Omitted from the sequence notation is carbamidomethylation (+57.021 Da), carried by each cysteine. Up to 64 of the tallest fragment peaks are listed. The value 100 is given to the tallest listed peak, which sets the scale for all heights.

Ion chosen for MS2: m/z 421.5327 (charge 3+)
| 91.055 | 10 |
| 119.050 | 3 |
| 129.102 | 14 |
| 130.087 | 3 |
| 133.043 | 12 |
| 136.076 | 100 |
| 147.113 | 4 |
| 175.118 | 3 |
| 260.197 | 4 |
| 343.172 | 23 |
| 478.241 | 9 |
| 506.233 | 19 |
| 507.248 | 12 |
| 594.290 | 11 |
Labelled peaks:
147.113  y(1)
260.197  y(2)
594.290  y(5)
343.172  b(3)
506.233  b(4)
129.102  y(1)-H2O
130.087  y(1)-NH3
478.241  a(4)
133.043  imm(C(cam))
136.076  imm(Y)
Candidates, best first:
1) ARDYYSSCLK (0.99)
Chemical formula: C54H83N15O18S | Calculated monoisotopic mass: 1261.5761 Da | Mass error: +0.1 ppm | Explained intensity: 88% | Bonds covered: 5 of 9 | Precursor neutral mass: 1261.576 Da

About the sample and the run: Recorded for this sample: organism: Hemiscolopendra marginata; material: whole venom; extract: tryptic digest with spiked E. coli protein standards. The enzyme used for digestion was trypsin. The mass spectrometer used for acquisition was Q Exactive HF.